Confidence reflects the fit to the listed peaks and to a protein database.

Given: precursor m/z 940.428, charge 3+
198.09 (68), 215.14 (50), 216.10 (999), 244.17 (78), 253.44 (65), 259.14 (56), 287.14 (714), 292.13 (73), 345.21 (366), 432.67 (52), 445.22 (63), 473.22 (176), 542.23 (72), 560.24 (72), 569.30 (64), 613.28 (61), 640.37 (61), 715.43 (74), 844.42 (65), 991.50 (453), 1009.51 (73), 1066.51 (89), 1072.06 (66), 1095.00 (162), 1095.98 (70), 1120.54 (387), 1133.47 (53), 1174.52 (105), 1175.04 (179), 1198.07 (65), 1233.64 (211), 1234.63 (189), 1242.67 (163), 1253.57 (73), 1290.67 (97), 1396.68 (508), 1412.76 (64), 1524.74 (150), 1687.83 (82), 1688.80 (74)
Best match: (+57.02)-TGAWSAGSNDQYQYLEFQFSHPTK
Match probability: 75%
Peak identities: b2 (216.10), b3 (287.14), y11 (1396.68), y8 (991.50), y9 (1120.54), y3 (345.21), y10 (1233.64), b4 (473.22), y18^2 (1095.00), y12 (1524.74), y17^2 (1066.51), y13 (1687.83), int. QY (292.13), b5 (560.24), b5-18 (542.23), b2-18 (198.09), y7 (844.42), y5 (569.30), a4 (445.22), b6-18 (613.28), a3 (259.14)

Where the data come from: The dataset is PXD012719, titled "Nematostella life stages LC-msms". The sample originates from Nematostella vectensis. Proteolysis: trypsin. The instrument was Q Exactive. Fragment m/z values are singly charged equivalents where a charge could be assigned, and as recorded otherwise.